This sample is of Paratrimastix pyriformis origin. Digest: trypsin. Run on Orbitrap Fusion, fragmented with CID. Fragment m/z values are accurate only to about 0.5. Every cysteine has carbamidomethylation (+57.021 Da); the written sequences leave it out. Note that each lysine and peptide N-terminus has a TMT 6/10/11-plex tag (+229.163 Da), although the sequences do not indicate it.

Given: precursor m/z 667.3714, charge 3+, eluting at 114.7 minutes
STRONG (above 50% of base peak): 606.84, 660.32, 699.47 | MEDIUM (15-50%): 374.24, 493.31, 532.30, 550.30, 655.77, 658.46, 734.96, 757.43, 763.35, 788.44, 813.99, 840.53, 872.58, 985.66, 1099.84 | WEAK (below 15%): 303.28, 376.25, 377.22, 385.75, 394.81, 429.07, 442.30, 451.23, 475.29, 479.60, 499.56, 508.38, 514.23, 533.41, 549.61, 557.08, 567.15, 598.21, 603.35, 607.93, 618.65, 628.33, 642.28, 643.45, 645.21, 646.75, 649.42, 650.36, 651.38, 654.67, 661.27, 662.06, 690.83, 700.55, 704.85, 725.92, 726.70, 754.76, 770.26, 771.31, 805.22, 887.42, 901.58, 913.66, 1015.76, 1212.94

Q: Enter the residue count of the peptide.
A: 17 residues long.

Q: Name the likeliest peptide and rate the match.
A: LVSVEDLNLQGAGTAQR
Est. probability: 0.99

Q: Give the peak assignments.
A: 606.84 = b(9)^2, 660.32 = y(7), 699.47 = b(11)^2, 532.30 = y(5), 734.96 = b(12)^2, 788.44 = y(8), 493.31 = b(7)^2, 840.53 = b(15)-18^2, 550.30 = b(8)^2, 872.58 = b(6), 1099.84 = b(8), 985.66 = b(7), 813.99 = b(14)^2, 374.24 = y(3), 763.35 = b(13)^2, 757.43 = b(5), 603.35 = y(6), 642.28 = y(7)-18, 628.33 = b(4), 475.29 = y(4), 1212.94 = b(9), 661.27 = y(7) M+1, 514.23 = y(5)-18, 805.22 = b(14)-18^2, 901.58 = y(9), 1015.76 = y(10), 303.28 = y(2), 725.92 = b(12)-18^2, 643.45 = y(7)-18 M+1, 451.23 = y(9)^2, 533.41 = y(5) M+1, 508.38 = y(10)^2, 913.66 = b(16)^2, 394.81 = y(8)^2

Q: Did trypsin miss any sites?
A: The peptide contains none.

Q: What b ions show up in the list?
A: b4, b5, b6, b7, b8, b9, b11, b12, b13, b14 and b16.

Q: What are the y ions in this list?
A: y2, y3, y4, y5, y6, y7, y8, y9 and y10.